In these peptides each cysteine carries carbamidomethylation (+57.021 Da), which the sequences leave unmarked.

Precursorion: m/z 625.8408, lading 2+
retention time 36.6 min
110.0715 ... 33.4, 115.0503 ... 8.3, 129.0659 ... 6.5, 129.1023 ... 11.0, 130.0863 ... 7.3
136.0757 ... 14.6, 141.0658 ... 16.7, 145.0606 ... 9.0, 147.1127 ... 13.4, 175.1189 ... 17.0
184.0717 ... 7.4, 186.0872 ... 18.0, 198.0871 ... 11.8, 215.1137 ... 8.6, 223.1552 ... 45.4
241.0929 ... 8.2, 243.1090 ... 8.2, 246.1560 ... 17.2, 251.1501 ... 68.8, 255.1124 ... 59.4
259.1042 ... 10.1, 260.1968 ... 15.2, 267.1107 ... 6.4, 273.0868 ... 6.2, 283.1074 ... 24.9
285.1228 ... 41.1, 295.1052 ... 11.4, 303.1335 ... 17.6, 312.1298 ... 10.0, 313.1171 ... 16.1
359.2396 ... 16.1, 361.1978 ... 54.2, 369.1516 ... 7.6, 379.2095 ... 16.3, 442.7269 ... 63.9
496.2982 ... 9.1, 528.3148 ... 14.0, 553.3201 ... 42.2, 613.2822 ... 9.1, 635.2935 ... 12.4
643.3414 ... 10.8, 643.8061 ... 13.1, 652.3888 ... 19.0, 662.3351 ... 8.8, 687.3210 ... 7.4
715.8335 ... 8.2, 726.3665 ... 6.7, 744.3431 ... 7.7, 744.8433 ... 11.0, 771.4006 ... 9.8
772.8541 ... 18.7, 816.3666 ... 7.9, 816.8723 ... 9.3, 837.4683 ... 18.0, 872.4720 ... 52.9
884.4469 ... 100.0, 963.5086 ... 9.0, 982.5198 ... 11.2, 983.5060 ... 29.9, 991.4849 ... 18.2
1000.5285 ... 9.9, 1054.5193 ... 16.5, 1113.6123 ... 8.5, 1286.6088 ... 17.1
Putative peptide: HLQPLGSEEIK
ID confidence: 99%
Runners-up: none
Modifications: none | Calculated monoisotopic mass: 1249.6667 Da | Precursor error: +0.3 ppm | Bond coverage: 6 of 10 | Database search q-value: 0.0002 | Organism: Phaffia rhodozyma | Neutral mass: 1249.667 Da | Stretches of unproven order: P4-L5, G6-E9
Marked peaks:
b2+ 251.1501
b3-H2O+ 361.1978
y8+ 872.4720
a2+ 223.1552
immonium H 110.0715
y9-NH3+ 983.5060
b9+ 991.4849
b3+ 379.2095
y2+ 260.1968
y1+ 147.1127
y9-H2O+ 982.5198
y1-H2O+ 129.1023
y9+ 1000.5285
int PLGSEE 613.2822
y6+ 662.3351
y10+ 1113.6123
y1-NH3+ 130.0863

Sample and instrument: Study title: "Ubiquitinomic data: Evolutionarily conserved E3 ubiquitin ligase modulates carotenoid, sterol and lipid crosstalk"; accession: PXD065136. The sample originates from Phaffia rhodozyma. Conditions of this sample: strain: CBS 6938; material: cells; time: 12 h culture; extract: K-ε-GG ubiquitin remnant peptide enrichment. Protease used: trypsin. Fragment spectra were generated by HCD and measured on Q Exactive HF-X.